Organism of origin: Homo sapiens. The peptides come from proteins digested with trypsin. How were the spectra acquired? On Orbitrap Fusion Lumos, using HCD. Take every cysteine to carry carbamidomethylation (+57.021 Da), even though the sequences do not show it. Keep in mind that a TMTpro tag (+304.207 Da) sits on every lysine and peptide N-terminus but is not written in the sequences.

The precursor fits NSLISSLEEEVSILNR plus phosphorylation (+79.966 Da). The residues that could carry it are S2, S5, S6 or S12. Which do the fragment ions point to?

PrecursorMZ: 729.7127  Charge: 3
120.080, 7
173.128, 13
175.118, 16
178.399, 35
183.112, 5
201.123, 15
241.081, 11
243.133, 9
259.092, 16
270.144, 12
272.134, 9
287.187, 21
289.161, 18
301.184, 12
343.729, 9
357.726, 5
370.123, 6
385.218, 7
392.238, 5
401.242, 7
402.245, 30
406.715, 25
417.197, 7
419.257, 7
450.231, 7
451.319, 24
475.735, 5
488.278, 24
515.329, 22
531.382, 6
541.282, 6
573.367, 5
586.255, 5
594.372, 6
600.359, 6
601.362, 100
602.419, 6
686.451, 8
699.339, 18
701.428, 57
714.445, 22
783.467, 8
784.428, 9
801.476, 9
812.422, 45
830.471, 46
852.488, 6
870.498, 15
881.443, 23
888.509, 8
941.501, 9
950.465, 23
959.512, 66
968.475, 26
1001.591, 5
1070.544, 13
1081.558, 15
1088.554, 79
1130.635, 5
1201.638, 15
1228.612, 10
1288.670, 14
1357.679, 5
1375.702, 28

Judged by b(3) at 699.339, b(4) at 812.422 and y(12) at 1375.702, the fit is to S2 and not to S5. Compatible with b(3) at 699.339, b(4) at 812.422 and y(12) at 1375.702: S2. Not compatible: S6. Ion(s) y(6) at 701.428, y(8) at 959.512 and y(9) at 1088.554: match for S2, no match for S12. The modification is located at S2, i.e. NS(+79.97)LISSLEEEVSILNR.

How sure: very high, 99%
Assignments: 173.128 [internal IS-CO], 175.118 [y(1)], 183.112 [internal IS-H2O], 201.123 [internal IS], 241.081 [internal EE-H2O], 243.133 [internal LE], 259.092 [internal EE], 272.134 [y(2)-NH3], 289.161 [y(2)], 385.218 [y(3)-NH3], 402.245 [y(3)], 417.197 [internal SSLE], 419.257 [b(1)], 488.278 [b(2)-H3PO4], 515.329 [y(4)], 586.255 [b(2)], 601.362 [b(3)-H3PO4], 699.339 [b(3)], 701.428 [y(6)], 714.445 [b(4)-H3PO4], 784.428 [a(4)], 801.476 [b(5)-H3PO4], 812.422 [b(4)], 830.471 [y(7)], 881.443 [b(5)-H2O], 888.509 [b(6)-H3PO4], 941.501 [y(8)-H2O], 959.512 [y(8)], 968.475 [b(6)-H2O], 1001.591 [b(7)-H3PO4], 1070.544 [y(9)-H2O], 1081.558 [b(7)-H2O], 1088.554 [y(9)], 1130.635 [b(8)-H3PO4], 1201.638 [y(10)], 1228.612 [b(8)], 1288.670 [y(11)], 1375.702 [y(12)]